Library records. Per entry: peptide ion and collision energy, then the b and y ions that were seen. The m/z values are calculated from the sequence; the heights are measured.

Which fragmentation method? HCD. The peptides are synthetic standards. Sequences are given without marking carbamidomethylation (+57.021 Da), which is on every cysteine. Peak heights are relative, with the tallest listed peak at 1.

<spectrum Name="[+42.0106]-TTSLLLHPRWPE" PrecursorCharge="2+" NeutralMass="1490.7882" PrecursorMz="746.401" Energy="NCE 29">
<peaks>
  <pt x="245.113" abundance="0.11" label="y2+"/>
  <pt x="332.145" abundance="0.12" label="b3+"/>
  <pt x="411.206" abundance="0.07" label="y6++"/>
  <pt x="431.193" abundance="0.06" label="y3+"/>
  <pt x="445.229" abundance="0.42" label="b4+"/>
  <pt x="467.748" abundance="0.03" label="y7++"/>
  <pt x="524.290" abundance="0.08" label="y8++"/>
  <pt x="531.309" abundance="0.04" label="b9++"/>
  <pt x="558.313" abundance="0.52" label="b5+"/>
  <pt x="580.832" abundance="0.04" label="y9++"/>
  <pt x="587.294" abundance="0.05" label="y4+"/>
  <pt x="624.348" abundance="0.14" label="y10++"/>
  <pt x="671.397" abundance="0.15" label="b6+"/>
  <pt x="672.875" abundance="0.03" label="b11++"/>
  <pt x="674.872" abundance="0.07" label="y11++"/>
  <pt x="684.346" abundance="1.00" label="y5+"/>
  <pt x="808.456" abundance="0.29" label="b7+"/>
  <pt x="821.405" abundance="0.60" label="y6+"/>
  <pt x="905.509" abundance="0.01" label="b8+"/>
  <pt x="934.489" abundance="0.36" label="y7+"/>
  <pt x="1047.573" abundance="0.24" label="y8+"/>
  <pt x="1061.610" abundance="0.05" label="b9+"/>
  <pt x="1160.657" abundance="0.05" label="y9+"/>
  <pt x="1247.690" abundance="0.07" label="y10+"/>
</peaks>
</spectrum>

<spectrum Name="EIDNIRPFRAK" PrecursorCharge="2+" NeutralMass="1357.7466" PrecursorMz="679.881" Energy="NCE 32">
<peaks>
  <pt x="147.113" abundance="0.46" label="y1+"/>
  <pt x="218.150" abundance="0.15" label="y2+"/>
  <pt x="243.134" abundance="0.08" label="b2+"/>
  <pt x="374.251" abundance="0.23" label="y3+"/>
  <pt x="501.304" abundance="1.00" label="y8++"/>
  <pt x="571.309" abundance="0.31" label="b9++"/>
  <pt x="606.828" abundance="0.38" label="b10++"/>
  <pt x="615.359" abundance="0.31" label="y10++"/>
  <pt x="618.372" abundance="0.38" label="y5+"/>
  <pt x="741.389" abundance="0.15" label="b6+"/>
  <pt x="887.557" abundance="0.15" label="y7+"/>
  <pt x="1116.627" abundance="0.15" label="y9+"/>
  <pt x="1229.711" abundance="0.08" label="y10+"/>
</peaks>
</spectrum>

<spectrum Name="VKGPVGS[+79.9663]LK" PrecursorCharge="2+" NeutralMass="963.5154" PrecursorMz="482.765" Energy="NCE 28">
<peaks>
  <pt x="147.113" abundance="0.13" label="y1+"/>
  <pt x="228.171" abundance="0.45" label="b2+"/>
  <pt x="260.197" abundance="0.09" label="y2+"/>
  <pt x="285.192" abundance="0.06" label="b3+"/>
  <pt x="382.245" abundance="0.03" label="b4+"/>
  <pt x="427.195" abundance="0.01" label="y3+"/>
  <pt x="433.231" abundance="0.33" label="y8++"/>
  <pt x="481.313" abundance="0.03" label="b5+"/>
  <pt x="484.217" abundance="0.05" label="y4+"/>
  <pt x="538.335" abundance="0.01" label="b6+"/>
  <pt x="583.285" abundance="0.02" label="y5+"/>
  <pt x="680.338" abundance="0.13" label="y6+"/>
  <pt x="737.359" abundance="1.00" label="y7+"/>
  <pt x="865.454" abundance="0.04" label="y8+"/>
</peaks>
</spectrum>

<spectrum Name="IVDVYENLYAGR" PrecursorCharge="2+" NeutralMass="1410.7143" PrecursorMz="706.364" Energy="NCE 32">
<peaks>
  <pt x="175.119" abundance="0.06" label="y1+"/>
  <pt x="213.160" abundance="0.38" label="b2+"/>
  <pt x="232.140" abundance="0.09" label="y2+"/>
  <pt x="303.178" abundance="0.12" label="y3+"/>
  <pt x="328.187" abundance="0.79" label="b3+"/>
  <pt x="427.255" abundance="0.06" label="b4+"/>
  <pt x="466.241" abundance="0.21" label="y4+"/>
  <pt x="493.241" abundance="0.01" label="y8++"/>
  <pt x="579.325" abundance="0.10" label="y5+"/>
  <pt x="693.368" abundance="0.32" label="y6+"/>
  <pt x="822.410" abundance="0.43" label="y7+"/>
  <pt x="833.404" abundance="0.02" label="b7+"/>
  <pt x="985.474" abundance="0.88" label="y8+"/>
  <pt x="1084.542" abundance="0.26" label="y9+"/>
  <pt x="1199.569" abundance="1.00" label="y10+"/>
  <pt x="1298.638" abundance="0.10" label="y11+"/>
</peaks>
</spectrum>

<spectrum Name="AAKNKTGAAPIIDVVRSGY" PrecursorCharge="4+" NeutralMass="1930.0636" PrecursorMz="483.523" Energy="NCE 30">
<peaks>
  <pt x="143.081" abundance="0.12" label="b2+"/>
  <pt x="182.081" abundance="0.13" label="y1+"/>
  <pt x="239.103" abundance="0.03" label="y2+"/>
  <pt x="271.176" abundance="0.01" label="b3+"/>
  <pt x="291.156" abundance="0.03" label="y5++"/>
  <pt x="326.135" abundance="0.04" label="y3+"/>
  <pt x="340.690" abundance="0.06" label="y6++"/>
  <pt x="371.714" abundance="0.03" label="b8++"/>
  <pt x="385.219" abundance="0.07" label="b4+"/>
  <pt x="407.233" abundance="0.36" label="b9++"/>
  <pt x="455.759" abundance="0.70" label="b10++"/>
  <pt x="482.236" abundance="0.36" label="y4+"/>
  <pt x="512.301" abundance="0.96" label="b11++"/>
  <pt x="513.314" abundance="0.14" label="b5+"/>
  <pt x="516.291" abundance="0.01" label="y15+++"/>
  <pt x="535.986" abundance="0.02" label="b16+++"/>
  <pt x="568.843" abundance="0.08" label="b12++"/>
  <pt x="581.304" abundance="1.00" label="y5+"/>
  <pt x="584.004" abundance="0.01" label="b18+++"/>
  <pt x="626.356" abundance="0.34" label="b13++"/>
  <pt x="671.383" abundance="0.07" label="b7+"/>
  <pt x="675.891" abundance="0.01" label="b14++"/>
  <pt x="680.373" abundance="0.43" label="y6+"/>
  <pt x="742.421" abundance="0.05" label="b8+"/>
  <pt x="795.400" abundance="0.96" label="y7+"/>
  <pt x="813.458" abundance="0.17" label="b9+"/>
  <pt x="908.484" abundance="0.08" label="y8+"/>
  <pt x="910.510" abundance="0.01" label="b10+"/>
  <pt x="1023.595" abundance="0.03" label="b11+"/>
</peaks>
</spectrum>

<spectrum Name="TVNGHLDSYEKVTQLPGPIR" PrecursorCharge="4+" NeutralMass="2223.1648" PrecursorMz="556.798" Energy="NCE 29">
<peaks>
  <pt x="175.119" abundance="0.05" label="y1+"/>
  <pt x="201.123" abundance="0.17" label="b2+"/>
  <pt x="270.169" abundance="0.32" label="y5++"/>
  <pt x="315.166" abundance="0.01" label="b3+"/>
  <pt x="385.256" abundance="0.07" label="y3+"/>
  <pt x="442.277" abundance="0.17" label="y4+"/>
  <pt x="490.798" abundance="0.01" label="y9++"/>
  <pt x="509.247" abundance="0.02" label="b5+"/>
  <pt x="539.330" abundance="1.00" label="y5+"/>
  <pt x="618.335" abundance="0.06" label="y16+++"/>
  <pt x="619.367" abundance="0.02" label="y11++"/>
  <pt x="622.331" abundance="0.03" label="b6+"/>
  <pt x="622.799" abundance="0.04" label="b11++"/>
  <pt x="652.414" abundance="0.04" label="y6+"/>
  <pt x="672.333" abundance="0.05" label="b12++"/>
  <pt x="675.357" abundance="0.16" label="y18+++"/>
  <pt x="708.380" abundance="0.04" label="y19+++"/>
  <pt x="722.857" abundance="0.04" label="b13++"/>
  <pt x="737.358" abundance="0.03" label="b7+"/>
  <pt x="780.473" abundance="0.03" label="y7+"/>
  <pt x="786.886" abundance="0.11" label="b14++"/>
  <pt x="801.928" abundance="0.04" label="y14++"/>
  <pt x="824.390" abundance="0.02" label="b8+"/>
  <pt x="843.428" abundance="0.02" label="b15++"/>
  <pt x="858.470" abundance="0.04" label="y15++"/>
  <pt x="881.520" abundance="0.08" label="y8+"/>
  <pt x="980.589" abundance="0.02" label="y9+"/>
  <pt x="987.453" abundance="0.01" label="b9+"/>
  <pt x="1116.496" abundance="0.06" label="b10+"/>
</peaks>
</spectrum>

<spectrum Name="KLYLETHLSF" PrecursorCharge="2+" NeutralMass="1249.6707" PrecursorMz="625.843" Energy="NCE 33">
<peaks>
  <pt x="166.086" abundance="0.23" label="y1+"/>
  <pt x="242.186" abundance="0.37" label="b2+"/>
  <pt x="253.118" abundance="0.47" label="y2+"/>
  <pt x="405.250" abundance="0.13" label="b3+"/>
  <pt x="443.245" abundance="0.93" label="b7++"/>
  <pt x="499.787" abundance="0.23" label="b8++"/>
  <pt x="503.261" abundance="0.40" label="y4+"/>
  <pt x="518.334" abundance="0.17" label="b4+"/>
  <pt x="543.303" abundance="0.50" label="b9++"/>
  <pt x="733.352" abundance="0.20" label="y6+"/>
  <pt x="748.424" abundance="0.63" label="b6+"/>
  <pt x="846.436" abundance="0.20" label="y7+"/>
  <pt x="885.483" abundance="1.00" label="b7+"/>
  <pt x="998.567" abundance="0.17" label="b8+"/>
  <pt x="1009.499" abundance="0.67" label="y8+"/>
  <pt x="1122.583" abundance="0.23" label="y9+"/>
</peaks>
</spectrum>

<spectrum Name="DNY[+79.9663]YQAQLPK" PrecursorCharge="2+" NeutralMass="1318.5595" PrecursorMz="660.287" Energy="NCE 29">
<peaks>
  <pt x="147.113" abundance="0.16" label="y1+"/>
  <pt x="230.077" abundance="0.47" label="b2+"/>
  <pt x="244.166" abundance="1.00" label="y2+"/>
  <pt x="357.250" abundance="0.36" label="y3+"/>
  <pt x="424.237" abundance="0.02" label="y7++"/>
  <pt x="473.107" abundance="0.77" label="b3+"/>
  <pt x="485.308" abundance="0.18" label="y4+"/>
  <pt x="556.345" abundance="0.61" label="y5+"/>
  <pt x="602.774" abundance="0.02" label="y9++"/>
  <pt x="636.170" abundance="0.10" label="b4+"/>
  <pt x="684.404" abundance="0.51" label="y6+"/>
  <pt x="764.229" abundance="0.05" label="b5+"/>
  <pt x="835.266" abundance="0.12" label="b6+"/>
  <pt x="847.467" abundance="0.74" label="y7+"/>
  <pt x="963.324" abundance="0.03" label="b7+"/>
  <pt x="1076.408" abundance="0.08" label="b8+"/>
  <pt x="1090.497" abundance="0.45" label="y8+"/>
</peaks>
</spectrum>

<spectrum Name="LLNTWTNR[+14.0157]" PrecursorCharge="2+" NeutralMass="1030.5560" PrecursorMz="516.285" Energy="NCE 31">
<peaks>
  <pt x="189.135" abundance="0.35" label="y1+"/>
  <pt x="227.175" abundance="0.28" label="b2+"/>
  <pt x="303.178" abundance="0.05" label="y2+"/>
  <pt x="341.218" abundance="0.04" label="b3+"/>
  <pt x="404.225" abundance="0.23" label="y3+"/>
  <pt x="590.305" abundance="0.39" label="y4+"/>
  <pt x="691.352" abundance="0.35" label="y5+"/>
  <pt x="805.395" abundance="1.00" label="y6+"/>
  <pt x="918.479" abundance="0.11" label="y7+"/>
</peaks>
</spectrum>

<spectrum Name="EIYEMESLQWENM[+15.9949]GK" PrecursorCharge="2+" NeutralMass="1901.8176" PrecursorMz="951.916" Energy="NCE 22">
<peaks>
  <pt x="147.113" abundance="0.06" label="y1+"/>
  <pt x="204.134" abundance="0.18" label="y2+"/>
  <pt x="243.134" abundance="0.26" label="b2+"/>
  <pt x="351.170" abundance="0.15" label="y3+"/>
  <pt x="406.197" abundance="0.16" label="b3+"/>
  <pt x="465.213" abundance="0.48" label="y4+"/>
  <pt x="535.240" abundance="0.32" label="b4+"/>
  <pt x="594.255" abundance="0.49" label="y5+"/>
  <pt x="666.280" abundance="0.20" label="b5+"/>
  <pt x="684.800" abundance="0.08" label="y11++"/>
  <pt x="749.321" abundance="0.06" label="y12++"/>
  <pt x="780.334" abundance="1.00" label="y6+"/>
  <pt x="795.323" abundance="0.28" label="b6+"/>
  <pt x="830.853" abundance="0.62" label="y13++"/>
  <pt x="882.355" abundance="0.17" label="b7+"/>
  <pt x="887.395" abundance="0.01" label="y14++"/>
  <pt x="908.393" abundance="0.93" label="y7+"/>
  <pt x="995.439" abundance="0.17" label="b8+"/>
  <pt x="1021.477" abundance="0.36" label="y8+"/>
  <pt x="1108.509" abundance="0.80" label="y9+"/>
  <pt x="1123.498" abundance="0.23" label="b9+"/>
  <pt x="1237.552" abundance="0.64" label="y10+"/>
  <pt x="1309.577" abundance="0.14" label="b10+"/>
  <pt x="1368.592" abundance="0.56" label="y11+"/>
  <pt x="1438.620" abundance="0.09" label="b11+"/>
  <pt x="1497.635" abundance="0.25" label="y12+"/>
  <pt x="1660.698" abundance="0.15" label="y13+"/>
  <pt x="1699.698" abundance="0.06" label="b13+"/>
</peaks>
</spectrum>

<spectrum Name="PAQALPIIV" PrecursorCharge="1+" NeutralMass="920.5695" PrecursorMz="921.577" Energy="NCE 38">
<peaks>
  <pt x="169.097" abundance="0.13" label="b2+"/>
  <pt x="231.170" abundance="0.07" label="y2+"/>
  <pt x="297.156" abundance="1.00" label="b3+"/>
  <pt x="368.193" abundance="0.86" label="b4+"/>
  <pt x="441.307" abundance="0.04" label="y4+"/>
  <pt x="481.277" abundance="0.08" label="b5+"/>
  <pt x="578.330" abundance="0.06" label="b6+"/>
</peaks>
</spectrum>

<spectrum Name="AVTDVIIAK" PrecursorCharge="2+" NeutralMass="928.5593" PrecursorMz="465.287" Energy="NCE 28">
<peaks>
  <pt x="147.113" abundance="0.13" label="y1+"/>
  <pt x="171.113" abundance="0.36" label="b2+"/>
  <pt x="218.150" abundance="0.16" label="y2+"/>
  <pt x="272.160" abundance="0.03" label="b3+"/>
  <pt x="331.234" abundance="0.18" label="y3+"/>
  <pt x="380.234" abundance="0.05" label="y7++"/>
  <pt x="387.187" abundance="0.03" label="b4+"/>
  <pt x="444.318" abundance="0.12" label="y4+"/>
  <pt x="486.256" abundance="0.02" label="b5+"/>
  <pt x="543.386" abundance="0.16" label="y5+"/>
  <pt x="658.413" abundance="0.19" label="y6+"/>
  <pt x="759.461" abundance="1.00" label="y7+"/>
  <pt x="858.529" abundance="0.02" label="y8+"/>
</peaks>
</spectrum>

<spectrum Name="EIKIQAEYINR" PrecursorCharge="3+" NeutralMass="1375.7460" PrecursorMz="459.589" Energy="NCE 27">
<peaks>
  <pt x="175.119" abundance="0.07" label="y1+"/>
  <pt x="201.627" abundance="0.05" label="y3++"/>
  <pt x="283.158" abundance="0.11" label="y4++"/>
  <pt x="289.162" abundance="0.34" label="y2+"/>
  <pt x="402.246" abundance="0.58" label="y3+"/>
  <pt x="565.309" abundance="1.00" label="y4+"/>
  <pt x="567.817" abundance="0.16" label="y9++"/>
  <pt x="612.372" abundance="0.01" label="b5+"/>
  <pt x="624.359" abundance="0.02" label="y10++"/>
  <pt x="683.409" abundance="0.02" label="b6+"/>
  <pt x="694.352" abundance="0.27" label="y5+"/>
  <pt x="765.389" abundance="0.16" label="y6+"/>
  <pt x="812.451" abundance="0.02" label="b7+"/>
  <pt x="893.448" abundance="0.02" label="y7+"/>
  <pt x="1006.532" abundance="0.01" label="y8+"/>
</peaks>
</spectrum>

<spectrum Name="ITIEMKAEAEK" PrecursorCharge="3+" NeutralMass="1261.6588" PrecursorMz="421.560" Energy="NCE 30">
<peaks>
  <pt x="147.113" abundance="0.11" label="y1+"/>
  <pt x="215.139" abundance="0.83" label="b2+"/>
  <pt x="276.155" abundance="0.01" label="y2+"/>
  <pt x="338.187" abundance="0.04" label="y6++"/>
  <pt x="403.707" abundance="0.08" label="y7++"/>
  <pt x="457.266" abundance="0.09" label="b4+"/>
  <pt x="468.229" abundance="0.19" label="y8++"/>
  <pt x="524.771" abundance="0.23" label="y9++"/>
  <pt x="575.295" abundance="0.17" label="y10++"/>
  <pt x="588.306" abundance="0.02" label="b5+"/>
  <pt x="675.367" abundance="0.50" label="y6+"/>
  <pt x="806.408" abundance="0.72" label="y7+"/>
  <pt x="935.450" abundance="1.00" label="y8+"/>
  <pt x="1048.534" abundance="0.02" label="y9+"/>
</peaks>
</spectrum>